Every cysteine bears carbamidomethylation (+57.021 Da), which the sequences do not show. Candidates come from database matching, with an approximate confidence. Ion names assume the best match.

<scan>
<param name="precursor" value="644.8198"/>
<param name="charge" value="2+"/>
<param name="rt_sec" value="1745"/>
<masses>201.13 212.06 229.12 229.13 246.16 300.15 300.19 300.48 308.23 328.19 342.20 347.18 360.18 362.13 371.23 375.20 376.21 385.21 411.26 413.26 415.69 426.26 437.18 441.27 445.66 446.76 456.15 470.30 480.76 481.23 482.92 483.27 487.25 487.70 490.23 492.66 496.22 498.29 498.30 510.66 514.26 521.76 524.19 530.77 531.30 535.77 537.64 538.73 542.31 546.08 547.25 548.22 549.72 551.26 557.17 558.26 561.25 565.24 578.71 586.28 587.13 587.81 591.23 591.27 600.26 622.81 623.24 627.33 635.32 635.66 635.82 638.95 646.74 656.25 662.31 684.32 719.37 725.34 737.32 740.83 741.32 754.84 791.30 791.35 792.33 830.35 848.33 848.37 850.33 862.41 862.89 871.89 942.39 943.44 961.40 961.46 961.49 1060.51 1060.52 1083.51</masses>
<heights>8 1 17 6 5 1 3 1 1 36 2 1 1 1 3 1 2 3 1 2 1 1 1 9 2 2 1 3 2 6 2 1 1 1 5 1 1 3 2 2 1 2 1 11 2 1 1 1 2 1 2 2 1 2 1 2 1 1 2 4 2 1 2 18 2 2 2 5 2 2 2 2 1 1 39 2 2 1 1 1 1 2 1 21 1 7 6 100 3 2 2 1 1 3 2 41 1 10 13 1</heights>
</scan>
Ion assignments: 201.13 (a2), 229.12 (b2), 246.16 (y2), 300.15 (internal LGE), 300.19 (a3), 328.19 (b3), 375.20 (y3), 415.69 (y8-H2O 2+), 441.27 (b4), 470.30 (a5), 481.23 (y9 2+), 490.23 (y4), 498.29 (b5), 521.76 (y10-H2O 2+), 530.77 (y10 2+), 591.27 (y5), 627.33 (b6), 635.82 (prec-H2O 2+), 662.31 (y6), 791.35 (y7), 848.37 (y8), 943.44 (y9-H2O), 961.46 (y9), 1060.52 (y10)
Peptide: DIVLGEATDEAR - very strong
Mods: none
Molecular formula: C53H89N15O22
Calculated monoisotopic mass: 1287.6307 Da
Intensity explained: 71%
Taxon: Caulobacter vibrioides
Residues whose order the peaks leave open: D1-I2, A11-R12

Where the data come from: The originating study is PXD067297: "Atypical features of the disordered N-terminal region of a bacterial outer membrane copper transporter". The biological source of the sample is Caulobacter vibrioides NA1000. The proteins were cleaved with trypsin. Acquired on timsTOF Pro.